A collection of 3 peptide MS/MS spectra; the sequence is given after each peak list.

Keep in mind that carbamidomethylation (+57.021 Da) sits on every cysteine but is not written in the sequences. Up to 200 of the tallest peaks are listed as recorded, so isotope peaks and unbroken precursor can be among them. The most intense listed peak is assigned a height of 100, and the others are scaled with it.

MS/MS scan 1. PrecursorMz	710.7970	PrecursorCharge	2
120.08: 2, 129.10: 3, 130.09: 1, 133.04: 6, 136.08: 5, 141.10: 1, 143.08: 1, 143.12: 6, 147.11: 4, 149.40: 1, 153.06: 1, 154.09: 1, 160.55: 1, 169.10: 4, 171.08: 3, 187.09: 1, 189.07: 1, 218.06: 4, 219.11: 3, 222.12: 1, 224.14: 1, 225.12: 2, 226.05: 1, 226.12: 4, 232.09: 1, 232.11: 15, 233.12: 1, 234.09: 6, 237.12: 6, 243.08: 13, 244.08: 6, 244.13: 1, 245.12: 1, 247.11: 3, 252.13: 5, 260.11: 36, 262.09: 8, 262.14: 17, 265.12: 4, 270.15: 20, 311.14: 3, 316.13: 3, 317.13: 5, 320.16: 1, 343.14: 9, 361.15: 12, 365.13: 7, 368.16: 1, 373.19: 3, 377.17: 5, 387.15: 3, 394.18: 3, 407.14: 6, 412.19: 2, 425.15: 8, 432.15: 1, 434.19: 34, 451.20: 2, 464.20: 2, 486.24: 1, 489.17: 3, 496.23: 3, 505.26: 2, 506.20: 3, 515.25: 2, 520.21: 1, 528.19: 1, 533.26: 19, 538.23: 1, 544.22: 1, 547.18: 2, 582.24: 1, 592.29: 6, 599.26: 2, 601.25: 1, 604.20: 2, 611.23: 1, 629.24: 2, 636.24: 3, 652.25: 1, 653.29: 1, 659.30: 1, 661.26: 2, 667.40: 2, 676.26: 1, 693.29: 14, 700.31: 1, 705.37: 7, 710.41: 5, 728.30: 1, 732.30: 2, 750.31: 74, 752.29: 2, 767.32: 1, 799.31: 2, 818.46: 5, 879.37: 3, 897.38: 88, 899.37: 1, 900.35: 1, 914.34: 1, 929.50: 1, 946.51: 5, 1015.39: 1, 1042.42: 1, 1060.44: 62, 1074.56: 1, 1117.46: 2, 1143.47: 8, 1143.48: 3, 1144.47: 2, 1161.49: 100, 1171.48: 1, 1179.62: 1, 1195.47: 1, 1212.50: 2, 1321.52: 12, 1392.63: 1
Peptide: VCTYFGCVGDDK
Reliability: 0.99
Not ruled out: none found
Modifications: only the fixed ones; Bond coverage: 11 of 11; Residues the ladder does not order: none
Identified fragments:
120.08 → immonium F
129.10 → y1-H2O
130.09 → y1-NH3
133.04 → immonium C(cam)
136.08 → immonium Y
147.11 → y1
218.06 → internal GC
232.11 → a2
233.12 → a2+i
234.09 → internal CT-CO
237.12 → internal TY-CO
244.08 → internal CT-H2O
244.13 → y2-H2O
245.12 → y2-NH3
247.11 → internal TY-H2O
260.11 → b2
262.09 → internal CT
262.14 → y2
265.12 → internal TY
311.14 → internal YF
317.13 → internal GCV
343.14 → b3-H2O
361.15 → b3
365.13 → internal FGC
368.16 → internal YFG
377.17 → y3
387.15 → internal VGDD
394.18 → internal TYF-H2O
407.14 → internal CTY-H2O
412.19 → internal TYF
425.15 → internal CTY
432.15 → internal CVGD
434.19 → y4
464.20 → internal FGCV
506.20 → b4-H2O
515.25 → y5-H2O
528.19 → internal YFGC
533.26 → y5
652.25 → y11-H2O^2
661.26 → y11^2
676.26 → y6-NH3
693.29 → y6
700.31 → a6
728.30 → b6
732.30 → y7-H2O
750.31 → y7
879.37 → y8-H2O
897.38 → y8
1060.44 → y9
1143.48 → y10-H2O
1161.49 → y10
1321.52 → y11

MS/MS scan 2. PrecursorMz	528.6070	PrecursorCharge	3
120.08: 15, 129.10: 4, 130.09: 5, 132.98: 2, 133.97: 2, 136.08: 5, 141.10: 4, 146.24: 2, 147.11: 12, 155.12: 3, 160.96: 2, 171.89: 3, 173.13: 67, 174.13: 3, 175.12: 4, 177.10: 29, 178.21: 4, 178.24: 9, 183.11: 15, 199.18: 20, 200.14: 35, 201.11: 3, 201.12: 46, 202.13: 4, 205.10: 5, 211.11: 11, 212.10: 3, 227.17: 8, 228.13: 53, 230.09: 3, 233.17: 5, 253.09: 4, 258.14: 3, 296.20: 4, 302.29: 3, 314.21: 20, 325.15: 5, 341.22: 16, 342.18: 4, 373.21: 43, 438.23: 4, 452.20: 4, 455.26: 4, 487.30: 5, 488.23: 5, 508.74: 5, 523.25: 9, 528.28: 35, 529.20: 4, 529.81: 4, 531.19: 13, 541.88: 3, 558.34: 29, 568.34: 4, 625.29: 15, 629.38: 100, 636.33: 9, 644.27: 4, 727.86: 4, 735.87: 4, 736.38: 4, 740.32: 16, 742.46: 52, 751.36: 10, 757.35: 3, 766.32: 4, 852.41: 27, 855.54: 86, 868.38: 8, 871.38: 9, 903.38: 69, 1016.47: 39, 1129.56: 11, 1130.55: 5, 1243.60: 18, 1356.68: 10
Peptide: INLNLIYDHDPEK
Reliability: 0.99
Not ruled out: none found
Modifications: none; Bond coverage: 11 of 12; Residues the ladder does not order: P11-E12
Identified fragments:
129.10 → y1-H2O
130.09 → y1-NH3
136.08 → immonium Y
147.11 → y1
200.14 → a2
211.11 → b2-NH3
228.13 → b2
258.14 → y2-H2O
341.22 → b3
342.18 → internal NLN
373.21 → y3
438.23 → b4-NH3
452.20 → y7^2
455.26 → b4
488.23 → y4
508.74 → y8^2
531.19 → internal YDHD
568.34 → b5
625.29 → y5
735.87 → y12^2
740.32 → y6
903.38 → y7
1016.47 → y8
1129.56 → y9
1243.60 → y10
1356.68 → y11

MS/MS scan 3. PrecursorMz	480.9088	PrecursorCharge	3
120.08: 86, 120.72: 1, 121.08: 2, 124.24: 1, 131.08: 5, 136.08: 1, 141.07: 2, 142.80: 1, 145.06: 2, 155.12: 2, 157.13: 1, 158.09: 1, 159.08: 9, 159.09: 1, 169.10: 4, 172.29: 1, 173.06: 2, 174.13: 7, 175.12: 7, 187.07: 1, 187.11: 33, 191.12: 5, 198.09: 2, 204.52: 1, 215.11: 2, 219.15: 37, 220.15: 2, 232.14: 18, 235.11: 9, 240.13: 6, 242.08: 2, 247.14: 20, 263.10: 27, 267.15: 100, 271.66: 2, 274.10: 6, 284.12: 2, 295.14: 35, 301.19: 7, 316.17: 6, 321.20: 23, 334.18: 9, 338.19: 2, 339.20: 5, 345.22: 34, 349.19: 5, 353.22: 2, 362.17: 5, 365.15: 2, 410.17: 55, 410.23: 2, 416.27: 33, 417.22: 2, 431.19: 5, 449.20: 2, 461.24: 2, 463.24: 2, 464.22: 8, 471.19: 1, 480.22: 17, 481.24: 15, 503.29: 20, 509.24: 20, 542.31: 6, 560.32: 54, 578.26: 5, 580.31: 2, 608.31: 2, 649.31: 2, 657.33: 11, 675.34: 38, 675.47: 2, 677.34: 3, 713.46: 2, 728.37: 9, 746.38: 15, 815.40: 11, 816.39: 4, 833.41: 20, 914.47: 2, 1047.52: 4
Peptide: VFFDVSADGSALGR
Reliability: 0.99
Not ruled out: none found
Modifications: none; Bond coverage: 11 of 13; Residues the ladder does not order: V1-F2, S10-A11
Identified fragments:
120.08 → immonium F
121.08 → immonium F+i
131.08 → internal SA-CO
141.07 → internal SA-H2O
145.06 → internal GS
158.09 → y1-NH3
159.08 → internal SA
169.10 → internal VS-H2O
173.06 → internal DG
175.12 → y1
187.07 → internal AD
187.11 → internal VS
215.11 → y2-NH3
219.15 → a2
220.15 → a2+i
232.14 → y2
235.11 → internal FD-CO
247.14 → b2
263.10 → internal FD
267.15 → internal FF-CO
271.66 → y6-H2O^2
274.10 → internal SAD
295.14 → internal FF
345.22 → y3
362.17 → internal FDV
410.17 → internal FFD
503.29 → y5
509.24 → b4
542.31 → y6-H2O
560.32 → y6
580.31 → a5
608.31 → b5
657.33 → y7-H2O
675.34 → y7
677.34 → b6-H2O
728.37 → y8-H2O
746.38 → y8
815.40 → y9-H2O
816.39 → y9-NH3
833.41 → y9
914.47 → y10-H2O
1047.52 → y11

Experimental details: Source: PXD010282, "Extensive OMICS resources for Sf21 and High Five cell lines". The study covers Spodoptera frugiperda and Trichoplusia ni. Proteins were digested with trypsin. Where isotope peaks gave a fragment's charge, it was converted to its singly charged m/z.